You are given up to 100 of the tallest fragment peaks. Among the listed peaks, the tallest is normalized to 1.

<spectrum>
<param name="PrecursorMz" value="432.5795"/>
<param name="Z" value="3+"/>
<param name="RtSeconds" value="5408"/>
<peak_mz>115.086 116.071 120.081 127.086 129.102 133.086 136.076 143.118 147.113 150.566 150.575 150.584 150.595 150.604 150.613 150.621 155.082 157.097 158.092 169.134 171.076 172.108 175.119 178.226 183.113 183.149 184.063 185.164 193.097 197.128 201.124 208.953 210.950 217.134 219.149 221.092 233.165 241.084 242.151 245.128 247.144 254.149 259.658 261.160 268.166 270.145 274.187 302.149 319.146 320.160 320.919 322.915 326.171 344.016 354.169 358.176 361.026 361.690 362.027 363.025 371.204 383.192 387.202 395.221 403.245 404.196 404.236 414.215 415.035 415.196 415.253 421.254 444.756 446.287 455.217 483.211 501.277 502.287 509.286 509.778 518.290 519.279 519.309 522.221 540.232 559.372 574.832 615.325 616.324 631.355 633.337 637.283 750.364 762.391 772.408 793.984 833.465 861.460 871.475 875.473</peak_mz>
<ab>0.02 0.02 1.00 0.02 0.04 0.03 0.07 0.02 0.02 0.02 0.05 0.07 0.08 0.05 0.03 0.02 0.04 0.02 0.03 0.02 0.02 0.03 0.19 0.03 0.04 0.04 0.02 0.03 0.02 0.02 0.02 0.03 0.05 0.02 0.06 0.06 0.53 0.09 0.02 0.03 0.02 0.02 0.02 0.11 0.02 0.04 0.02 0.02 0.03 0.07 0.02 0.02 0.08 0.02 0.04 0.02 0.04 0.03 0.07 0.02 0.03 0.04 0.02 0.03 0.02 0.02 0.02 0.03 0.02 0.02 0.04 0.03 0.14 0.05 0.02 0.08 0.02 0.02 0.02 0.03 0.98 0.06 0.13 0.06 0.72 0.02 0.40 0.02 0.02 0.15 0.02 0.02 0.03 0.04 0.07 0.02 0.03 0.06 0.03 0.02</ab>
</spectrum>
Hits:
1. FLFVRDPFVR - high
Formula: C64H94N16O13; Precursor error: -1.5 ppm; Bonds covered: 9 of 9; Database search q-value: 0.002; Taxon: Homo sapiens; Measured neutral mass: 1294.717 Da; Residues whose order the peaks leave open: none
Annotated peaks: 120.081 imm. F, 158.092 y(1)-NH3, 175.119 y(1), 217.134 int PF-CO, 219.149 int FV-CO, 233.165 a(2), 245.128 int PF, 247.144 int FV, 259.658 y(4)++, 261.160 b(2), 274.187 y(2), 371.204 int VRD, 395.221 y(6)++, 403.245 y(3)-H2O, 421.254 y(3), 444.756 y(7)++, 501.277 y(4)-NH3, 509.286 y(8)-H2O++, 509.778 y(8)-NH3++, 518.290 y(8)++, 574.832 y(9)++, 615.325 y(5)-H2O, 633.337 y(5), 772.408 y(6)-NH3, 871.475 y(7)-NH3, 875.473 b(7)

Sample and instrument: The analysed material came from Homo sapiens. Enzyme used for proteolysis: trypsin. The instrument was Orbitrap Fusion Lumos, and the fragmentation method was HCD.